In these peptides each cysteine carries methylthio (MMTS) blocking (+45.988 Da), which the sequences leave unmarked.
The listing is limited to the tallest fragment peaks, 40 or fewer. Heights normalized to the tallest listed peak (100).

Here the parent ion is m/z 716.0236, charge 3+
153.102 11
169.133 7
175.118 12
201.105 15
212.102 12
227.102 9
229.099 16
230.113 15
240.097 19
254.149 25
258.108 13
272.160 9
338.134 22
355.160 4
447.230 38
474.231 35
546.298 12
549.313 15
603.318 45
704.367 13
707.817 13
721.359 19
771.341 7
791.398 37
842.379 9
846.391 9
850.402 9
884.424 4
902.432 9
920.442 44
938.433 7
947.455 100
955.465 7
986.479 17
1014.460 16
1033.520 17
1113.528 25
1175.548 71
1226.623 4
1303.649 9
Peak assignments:
y1+: 175.118
b3-H2O+: 254.149
b3+: 272.160
y4+: 447.230
y5+: 546.298
y6+: 603.318
y7+: 704.367
y8+: 791.398
y17++: 902.432
y9+: 920.442
b20++: 986.479
b10+: 1014.460
y10+: 1033.520
b11+: 1113.528
b12+: 1226.623
y13+: 1303.649
Leading candidate: GTIAFDTHGNVIESTGVGSQR (confidence 99%)
Calculated mass: 2145.0451 Da | From protein: Protein EGO2 (EGO2, Q3E830) | Protein positions: 11-31 | Species: Saccharomyces cerevisiae | Precursor neutral mass: 2145.049 Da | Residues the ladder does not order: G1-I3, F5-H8, G9-N10, G18-Q20

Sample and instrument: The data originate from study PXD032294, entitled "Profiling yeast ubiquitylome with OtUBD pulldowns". Origin (species): Saccharomyces cerevisiae. Experimental condition: material: whole cell lysate, affinity pulldown eluate; medium: YPD; time: mid-exponential phase. The protein sample was treated with trypsin for digestion. Instrument: Q Exactive.